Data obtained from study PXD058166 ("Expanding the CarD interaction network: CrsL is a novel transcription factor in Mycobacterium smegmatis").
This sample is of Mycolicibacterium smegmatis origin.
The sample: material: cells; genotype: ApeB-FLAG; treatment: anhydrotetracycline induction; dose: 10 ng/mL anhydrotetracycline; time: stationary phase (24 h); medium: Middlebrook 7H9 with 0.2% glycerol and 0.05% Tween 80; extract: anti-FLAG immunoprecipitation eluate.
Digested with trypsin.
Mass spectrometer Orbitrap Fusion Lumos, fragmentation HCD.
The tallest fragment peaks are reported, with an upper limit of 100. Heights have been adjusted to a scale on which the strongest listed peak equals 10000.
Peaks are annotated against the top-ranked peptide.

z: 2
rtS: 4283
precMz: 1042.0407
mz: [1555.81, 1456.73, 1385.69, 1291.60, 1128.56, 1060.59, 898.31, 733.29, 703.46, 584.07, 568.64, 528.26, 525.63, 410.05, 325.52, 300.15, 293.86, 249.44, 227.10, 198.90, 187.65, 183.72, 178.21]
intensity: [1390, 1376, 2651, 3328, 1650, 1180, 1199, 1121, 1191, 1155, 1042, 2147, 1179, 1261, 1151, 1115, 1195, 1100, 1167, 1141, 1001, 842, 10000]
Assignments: {"y12": 1385.69, "y13 +A": 1456.73, "y14 +V": 1555.81, "b3 +EVA": 300.15, "b5 +EV": 528.26, "b11-H2O": 1060.59}
ID: EVAEVVAPILGWSVEDVDR
Probability correct: 60%
Observed mass: 2082.067 Da